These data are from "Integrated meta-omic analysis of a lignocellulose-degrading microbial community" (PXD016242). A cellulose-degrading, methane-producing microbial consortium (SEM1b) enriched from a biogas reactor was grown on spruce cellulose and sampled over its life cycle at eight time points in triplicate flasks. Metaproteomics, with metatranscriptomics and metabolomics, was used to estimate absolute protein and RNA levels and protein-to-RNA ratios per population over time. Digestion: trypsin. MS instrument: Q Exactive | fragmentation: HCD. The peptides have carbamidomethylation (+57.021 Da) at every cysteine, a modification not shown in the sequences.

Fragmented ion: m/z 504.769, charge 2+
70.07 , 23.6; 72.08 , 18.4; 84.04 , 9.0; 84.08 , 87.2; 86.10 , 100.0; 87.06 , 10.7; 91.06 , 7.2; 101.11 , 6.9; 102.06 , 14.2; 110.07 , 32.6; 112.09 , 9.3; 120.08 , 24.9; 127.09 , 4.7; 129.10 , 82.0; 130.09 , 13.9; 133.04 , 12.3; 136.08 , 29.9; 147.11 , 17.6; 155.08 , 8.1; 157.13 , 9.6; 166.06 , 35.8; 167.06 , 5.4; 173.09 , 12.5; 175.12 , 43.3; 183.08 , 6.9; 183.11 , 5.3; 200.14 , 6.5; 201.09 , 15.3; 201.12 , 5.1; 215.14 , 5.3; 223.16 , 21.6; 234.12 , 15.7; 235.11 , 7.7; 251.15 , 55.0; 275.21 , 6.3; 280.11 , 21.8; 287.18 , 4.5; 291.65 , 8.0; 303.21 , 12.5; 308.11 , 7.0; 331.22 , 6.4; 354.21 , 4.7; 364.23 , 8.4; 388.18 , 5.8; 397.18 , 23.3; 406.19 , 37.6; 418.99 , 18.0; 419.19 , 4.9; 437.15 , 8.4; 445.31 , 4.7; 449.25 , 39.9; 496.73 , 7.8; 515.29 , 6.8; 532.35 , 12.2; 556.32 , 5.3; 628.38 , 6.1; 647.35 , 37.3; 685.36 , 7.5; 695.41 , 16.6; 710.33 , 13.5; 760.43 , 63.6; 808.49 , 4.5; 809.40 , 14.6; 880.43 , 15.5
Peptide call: KAVFECVR, very likely
Theoretical neutral mass: 1007.5222 Da | Share of listed intensity explained: 23% | Cleavages seen: 4 of 7 | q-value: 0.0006 | Source protein: Methyltransferase MtaA/CmuA family (Cthe_2785, A3DJ55) | Protein positions: 299-306 | Measured neutral mass: 1007.523 Da
Explained peaks:
| m/z | ion |
|---|---|
| 175.12 | y1+ +R |
| 710.33 | y5+ |
| 809.40 | y6+ +V |
| 880.43 | y7+ +A |
| 200.14 | b2+ +KA |
| 183.11 | b2-NH3+ |
| 101.11 | a1+ |
| 72.08 | imm. V |
| 84.04 | imm. E-H2O |
| 84.08 | imm. K-NH3 |
| 102.06 | imm. E |
| 112.09 | imm. R-NH3 |
| 120.08 | imm. F |
| 133.04 | imm. C(cam) |